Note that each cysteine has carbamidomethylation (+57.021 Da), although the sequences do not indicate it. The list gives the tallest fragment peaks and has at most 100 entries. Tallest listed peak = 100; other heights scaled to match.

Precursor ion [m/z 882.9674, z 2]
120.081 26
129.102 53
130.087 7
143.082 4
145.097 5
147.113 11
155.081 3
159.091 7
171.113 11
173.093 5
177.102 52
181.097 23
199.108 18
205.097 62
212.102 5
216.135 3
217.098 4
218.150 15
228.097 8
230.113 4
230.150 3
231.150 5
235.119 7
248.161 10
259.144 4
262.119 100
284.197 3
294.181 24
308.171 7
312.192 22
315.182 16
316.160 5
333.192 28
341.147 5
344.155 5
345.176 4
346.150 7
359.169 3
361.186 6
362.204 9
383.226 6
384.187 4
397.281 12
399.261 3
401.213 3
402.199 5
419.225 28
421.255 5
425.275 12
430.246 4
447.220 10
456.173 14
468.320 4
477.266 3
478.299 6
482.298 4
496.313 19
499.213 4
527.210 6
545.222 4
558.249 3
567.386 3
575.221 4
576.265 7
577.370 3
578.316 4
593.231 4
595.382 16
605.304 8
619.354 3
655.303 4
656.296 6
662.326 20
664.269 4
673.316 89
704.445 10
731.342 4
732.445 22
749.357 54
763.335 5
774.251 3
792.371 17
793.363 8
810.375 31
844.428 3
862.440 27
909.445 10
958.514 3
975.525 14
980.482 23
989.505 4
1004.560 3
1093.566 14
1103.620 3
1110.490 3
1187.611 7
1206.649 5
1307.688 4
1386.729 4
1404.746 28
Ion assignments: 147.113 (y1), 218.150 (y2), 447.220 (y4), 576.265 (y5), 673.316 (y6), 810.375 (y7), 909.445 (y8), 980.482 (y9), 1093.566 (y10), 1206.649 (y11), 1307.688 (y12), 1404.746 (y13), 205.097 (b2), 262.119 (b3), 361.186 (b4), 129.102 (y1-H2O), 130.087 (y1-NH3), 558.249 (y5-H2O), 655.303 (y6-H2O), 792.371 (y7-H2O), 1386.729 (y13-H2O), 177.102 (a2), 333.192 (a4), 171.113 (int. AV), 181.097 (int. PT-H2O), 199.108 (int. PT), 235.119 (int. HP), 284.197 (int. IAV), 294.181 (int. PTL-H2O), 308.171 (int. AVH), 312.192 (int. PTL), 341.147 (int. PEN), 397.281 (int. LIAV), 399.261 (int. TLIA), 421.255 (int. IAVH), 425.275 (int. PTLI), 456.173 (int. PEND), 496.313 (int. PTLIA), 527.210 (int. PENDA), 595.382 (int. PTLIAV), 120.081 (Imm-F)
Top candidate: GFGVPTLIAVHPENDAK
Probability correct: 0.99
Modified residues: none; Monoisotopic mass: 1763.9206 Da; Precursor mass error: -0.2 ppm; Share of listed intensity explained: 66%; Cleavages seen: 14 of 16; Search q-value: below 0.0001; Precursor neutral mass: 1763.920 Da; Order not shown by the fragments: G1-F2, N14-D15

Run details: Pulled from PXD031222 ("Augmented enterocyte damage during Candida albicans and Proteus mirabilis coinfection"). The study's record names Candida albicans and Proteus mirabilis HI4320. The sample: strain: HI4320; medium: KBM cell culture medium; treatment: none (unconditioned medium); time: 5 h. Proteins were proteolysed with trypsin. Instrument used: Q Exactive HF.